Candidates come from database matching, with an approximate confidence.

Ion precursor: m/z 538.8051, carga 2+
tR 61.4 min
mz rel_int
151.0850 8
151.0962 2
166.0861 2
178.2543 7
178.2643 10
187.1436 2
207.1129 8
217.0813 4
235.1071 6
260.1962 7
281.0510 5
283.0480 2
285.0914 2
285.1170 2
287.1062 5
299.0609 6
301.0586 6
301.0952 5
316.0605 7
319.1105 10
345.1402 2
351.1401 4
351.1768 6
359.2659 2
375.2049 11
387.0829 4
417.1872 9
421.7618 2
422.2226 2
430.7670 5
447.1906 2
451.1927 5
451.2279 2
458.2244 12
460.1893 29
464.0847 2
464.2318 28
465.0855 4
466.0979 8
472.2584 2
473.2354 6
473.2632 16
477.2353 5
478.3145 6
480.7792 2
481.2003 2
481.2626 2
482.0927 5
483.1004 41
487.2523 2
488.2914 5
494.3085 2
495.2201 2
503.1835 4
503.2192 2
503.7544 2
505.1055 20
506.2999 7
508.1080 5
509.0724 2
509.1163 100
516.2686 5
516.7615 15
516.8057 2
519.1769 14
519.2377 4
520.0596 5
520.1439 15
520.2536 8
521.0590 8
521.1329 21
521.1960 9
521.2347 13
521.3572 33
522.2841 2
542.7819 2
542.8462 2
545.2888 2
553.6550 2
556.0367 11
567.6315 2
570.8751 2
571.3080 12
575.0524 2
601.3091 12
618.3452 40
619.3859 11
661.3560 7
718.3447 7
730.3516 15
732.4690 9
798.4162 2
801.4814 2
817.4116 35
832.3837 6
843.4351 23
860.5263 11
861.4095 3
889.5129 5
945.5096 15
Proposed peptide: SEQILM[Oxidation]VKI [very strong]
Modified residues: oxidation on M6; Formula: C47H85N11O15S; Intensity explained: 16%; Bonds covered: 7 of 8; Source protein: Nuclear receptor-interacting protein 1 (NRIP1, P48552)
Interpreted peaks: y2 (260.1962), y3 (359.2659), y4 (506.2999), y5 (619.3859), y6 (732.4690), y7 (860.5263), y7^2 (430.7670), b2 (217.0813), b3 (345.1402), b4 (458.2244), b5 (571.3080), b6 (718.3447), b7 (817.4116), b8 (945.5096), y4-H2O (488.2914)
Probably co-isolated: AYLEAIHNF, charge 2, m/z 539.27; its peaks: y1 (166.0861), b2 (235.1071), y3 (417.1872), b4 (477.2353), y5 (601.3091), b6 (661.3560), y6 (730.3516), b7 (798.4162), y7 (843.4351)

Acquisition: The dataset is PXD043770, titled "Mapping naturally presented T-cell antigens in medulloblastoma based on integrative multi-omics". The biological source of the sample is Homo sapiens. Recorded for this sample: material: brain tumor tissue; clinical group: medulloblastoma; extract: HLA class I immunoprecipitation (W6/32). The workflow contained no protease digestion step. Tandem mass spectra were obtained on Orbitrap Fusion Lumos by means of CID fragmentation.